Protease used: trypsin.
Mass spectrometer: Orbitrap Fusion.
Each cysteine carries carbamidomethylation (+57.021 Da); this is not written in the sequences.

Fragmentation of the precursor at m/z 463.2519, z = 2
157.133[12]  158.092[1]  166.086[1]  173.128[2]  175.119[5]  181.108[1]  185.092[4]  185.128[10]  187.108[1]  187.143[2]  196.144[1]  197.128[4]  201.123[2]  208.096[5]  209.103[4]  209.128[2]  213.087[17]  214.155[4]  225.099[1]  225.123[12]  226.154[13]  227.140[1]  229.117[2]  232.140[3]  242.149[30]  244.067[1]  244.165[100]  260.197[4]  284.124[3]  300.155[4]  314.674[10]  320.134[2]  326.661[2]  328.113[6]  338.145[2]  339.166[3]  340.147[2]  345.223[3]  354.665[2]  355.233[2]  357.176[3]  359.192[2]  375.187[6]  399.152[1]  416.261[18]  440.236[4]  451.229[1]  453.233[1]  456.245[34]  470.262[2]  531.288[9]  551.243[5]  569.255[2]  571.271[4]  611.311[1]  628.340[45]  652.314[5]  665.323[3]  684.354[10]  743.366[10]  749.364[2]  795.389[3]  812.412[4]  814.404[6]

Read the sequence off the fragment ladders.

The precursor has m/z 463.2519 and charge 2+, which gives a neutral mass of 924.489 Da.

y series, C-terminal residue first, counted from water plus a proton (19.018):
y2 244.165: +225.147 = possibly K + P (order not shown)
y3 359.192: +115.027 = D
y4 456.245: +97.053 = P
y5 571.271: +115.026 = D
y6 684.354: +113.083 = L/I
y7 812.412: +128.058 = Q
Gap from the last y ion to MH+: 113.08 = L/I

From the N-terminus, the b series, with one proton (1.007) as its origin:
b2 242.149: +241.142 = possibly L/I + Q (order not shown)
b3 355.233: +113.084 = L/I
b4 470.262: +115.029 = D

Putting the steps together: LQLDPD[225.147 Da]. This is not a full sequence. Leu and Ile weigh the same, so both are written L.

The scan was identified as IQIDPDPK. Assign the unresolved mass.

225.147: PK, 225.148 by calculation
Total: 924.492 Da calculated, 924.489 Da from the precursor.

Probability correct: 99%
Marked peaks: y2 = 244.165, y3 = 359.192, y4 = 456.245, y5 = 571.271, y6 = 684.354, y7 = 812.412, b2 = 242.149, b3 = 355.233, b4 = 470.262, y2-H2O = 226.154, y2-NH3 = 227.140, y7-NH3 = 795.389, b2-NH3 = 225.123, b4-NH3 = 453.233, a2 = 214.155, int. DP-CO = 185.092, int. ID-CO = 201.123, int. DP = 213.087, int. ID = 229.117, int. DPD = 328.113, int. QID = 357.176